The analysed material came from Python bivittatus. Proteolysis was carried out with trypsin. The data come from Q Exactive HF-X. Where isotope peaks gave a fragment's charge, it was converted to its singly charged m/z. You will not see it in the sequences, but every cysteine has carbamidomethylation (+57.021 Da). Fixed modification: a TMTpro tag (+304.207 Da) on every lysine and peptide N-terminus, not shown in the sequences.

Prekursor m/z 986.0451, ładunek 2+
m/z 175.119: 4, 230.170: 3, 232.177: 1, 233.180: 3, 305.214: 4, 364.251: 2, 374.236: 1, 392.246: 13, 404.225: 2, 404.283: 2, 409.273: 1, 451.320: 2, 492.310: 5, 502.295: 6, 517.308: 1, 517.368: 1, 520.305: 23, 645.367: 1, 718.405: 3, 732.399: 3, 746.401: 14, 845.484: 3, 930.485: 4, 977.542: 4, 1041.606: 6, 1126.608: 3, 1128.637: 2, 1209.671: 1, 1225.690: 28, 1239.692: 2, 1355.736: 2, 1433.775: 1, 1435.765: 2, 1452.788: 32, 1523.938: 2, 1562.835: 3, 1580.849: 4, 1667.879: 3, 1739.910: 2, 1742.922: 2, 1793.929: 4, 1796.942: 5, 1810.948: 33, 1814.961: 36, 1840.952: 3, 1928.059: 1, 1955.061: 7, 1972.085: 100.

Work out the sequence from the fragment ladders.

Precursor m/z 986.0451 at 2+ works out to 1970.076 Da neutral mass.

The y series goes from the C-terminus, and its starting value is water plus a proton (19.018):
y1 175.119: +156.101 = R
y3 404.225: +229.106 = tentatively Q + T, order unknown
y4 517.308: +113.083 = L/I
y5 645.367: +128.059 = Q
y6 732.399: +87.032 = S
y7 845.484: +113.085 = L/I
y9 1041.606: +196.122 = tentatively P + V, order unknown
y10 1128.637: +87.031 = S
y11 1225.690: +97.053 = P
From the final y ion to the whole peptide (MH+): 745.39 = a gap, left open

b series, N-terminal end first, starting from the mass of a proton (1.007):
b1 392.246: +391.239 = S with the terminal +304.21
b2 520.305: +128.059 = Q
b4 746.401: +226.096 = tentatively E + P, order unknown
b6 930.485: +184.084 = tentatively P + S, order unknown
b8 1126.608: +196.123 = tentatively P + V, order unknown
b9 1239.692: +113.084 = L/I

Together the steps give SQ{226.096}PS{196.123}LSQL{229.106}R, with each open stretch written as its mass. Leu and Ile weigh the same, so both are written L.

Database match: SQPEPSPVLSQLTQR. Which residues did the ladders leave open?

- PE: calculated 226.095, observed 226.096
- PV: calculated 196.121, observed 196.123
- TQ: calculated 229.106, observed 229.106
Its calculated mass is 1970.076 Da, and the precursor gives 1970.076.

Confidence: 99%
Fragment assignments: 175.119 y1, 404.225 y3, 517.308 y4, 645.367 y5, 732.399 y6, 845.484 y7, 1041.606 y9, 1128.637 y10, 1225.690 y11, 392.246 b1, 520.305 b2, 746.401 b4, 930.485 b6, 1126.608 b8, 1239.692 b9, 1433.775 y13-H2O, 502.295 b2-H2O, 364.251 a1, 492.310 a2, 718.405 a4, 305.214 whole tag